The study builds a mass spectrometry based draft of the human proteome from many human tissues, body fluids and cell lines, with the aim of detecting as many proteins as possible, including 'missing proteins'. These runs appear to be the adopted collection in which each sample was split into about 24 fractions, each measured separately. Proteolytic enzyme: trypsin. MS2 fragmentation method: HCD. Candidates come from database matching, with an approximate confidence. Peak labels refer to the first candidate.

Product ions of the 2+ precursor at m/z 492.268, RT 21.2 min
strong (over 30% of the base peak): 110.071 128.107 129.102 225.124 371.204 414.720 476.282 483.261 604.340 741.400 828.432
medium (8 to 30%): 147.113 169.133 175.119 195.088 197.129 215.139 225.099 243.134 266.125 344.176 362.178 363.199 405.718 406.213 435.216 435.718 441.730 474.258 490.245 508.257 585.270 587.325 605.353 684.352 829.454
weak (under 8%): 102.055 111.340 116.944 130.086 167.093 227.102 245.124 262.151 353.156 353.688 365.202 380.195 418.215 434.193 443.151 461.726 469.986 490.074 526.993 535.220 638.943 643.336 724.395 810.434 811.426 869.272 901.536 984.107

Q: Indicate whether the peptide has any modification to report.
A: Yes, list acetylation on the N-terminus.

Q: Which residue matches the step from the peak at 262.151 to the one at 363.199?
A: The gap is 101.048, which matches threonine (T), residue mass 101.048.

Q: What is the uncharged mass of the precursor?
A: 982.521 Da [(m/z − 1.00728) × 2].

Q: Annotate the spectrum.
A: 175.119 (y1); 262.151 (y2); 363.199 (y3); 476.282 (y4); 604.340 (y5); 741.400 (y6); 371.204 (y6^2); 828.432 (y7); 414.720 (y7^2); 243.134 (b2); 380.195 (b3); 508.257 (b4); 245.124 (y2-17); 405.718 (y7-18^2); 225.124 (b2-18); 362.178 (b3-18); 490.245 (b4-18); 128.107 (a1); 215.139 (a2); 483.261 (parent-18^2); 225.099 (internal SH); 266.125 (internal HQ); 353.156 (internal SHQ); 110.071 (immonium H)

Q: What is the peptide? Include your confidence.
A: [Acetyl]-LSHQITSR
Conf.: 99%

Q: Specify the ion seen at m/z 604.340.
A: Assignment for m/z 604.340: y5, i.e. the last 5 residues (QITSR), charge 1+.